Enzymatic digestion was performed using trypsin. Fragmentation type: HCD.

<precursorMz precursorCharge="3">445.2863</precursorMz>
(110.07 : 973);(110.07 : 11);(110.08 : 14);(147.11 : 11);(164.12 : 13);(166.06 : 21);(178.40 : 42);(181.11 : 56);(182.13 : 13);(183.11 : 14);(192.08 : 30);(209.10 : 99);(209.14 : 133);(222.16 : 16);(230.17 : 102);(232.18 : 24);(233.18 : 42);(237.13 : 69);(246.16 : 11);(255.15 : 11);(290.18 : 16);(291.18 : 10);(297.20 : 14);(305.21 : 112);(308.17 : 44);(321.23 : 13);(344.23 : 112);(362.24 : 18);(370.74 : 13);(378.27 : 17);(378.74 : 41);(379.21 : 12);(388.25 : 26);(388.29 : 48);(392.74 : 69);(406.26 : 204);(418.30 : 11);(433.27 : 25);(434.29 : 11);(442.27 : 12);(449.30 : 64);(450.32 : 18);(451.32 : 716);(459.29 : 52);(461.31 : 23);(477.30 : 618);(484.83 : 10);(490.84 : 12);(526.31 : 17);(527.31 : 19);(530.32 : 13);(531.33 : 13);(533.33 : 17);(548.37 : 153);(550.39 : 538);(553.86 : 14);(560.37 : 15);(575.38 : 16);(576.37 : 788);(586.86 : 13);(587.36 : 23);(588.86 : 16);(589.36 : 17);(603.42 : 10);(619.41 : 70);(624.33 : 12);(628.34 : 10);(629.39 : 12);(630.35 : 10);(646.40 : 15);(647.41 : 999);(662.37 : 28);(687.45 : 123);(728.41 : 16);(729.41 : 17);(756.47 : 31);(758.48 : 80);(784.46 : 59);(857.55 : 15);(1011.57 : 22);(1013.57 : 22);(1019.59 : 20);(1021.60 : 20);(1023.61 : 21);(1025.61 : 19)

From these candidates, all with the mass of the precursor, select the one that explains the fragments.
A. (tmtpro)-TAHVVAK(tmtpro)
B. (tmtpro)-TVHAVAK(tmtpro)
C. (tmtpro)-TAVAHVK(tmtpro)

(tmtpro)-TAVAHVK(tmtpro), choice C.

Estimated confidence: 99%
Assigned peaks: y1 451.32, y2 550.39, y3 687.45, y3^2 344.23, y4 758.48, y5 857.55, b1 406.26, b2 477.30, b3 576.37, b4 647.41, b5 784.46, b5^2 392.74, b6^2 442.27, y1-NH3 434.29, b2-H2O 459.29, b4-H2O 629.39, a1 378.27, a2 449.30, a3 548.37, a4 619.41, a5 756.47, internal AH-CO 181.11, internal AH 209.10, internal HV-CO 209.14, internal HV 237.13, internal VAH 308.17, internal AVAH 379.21, imm. H 110.07, intact tag 305.21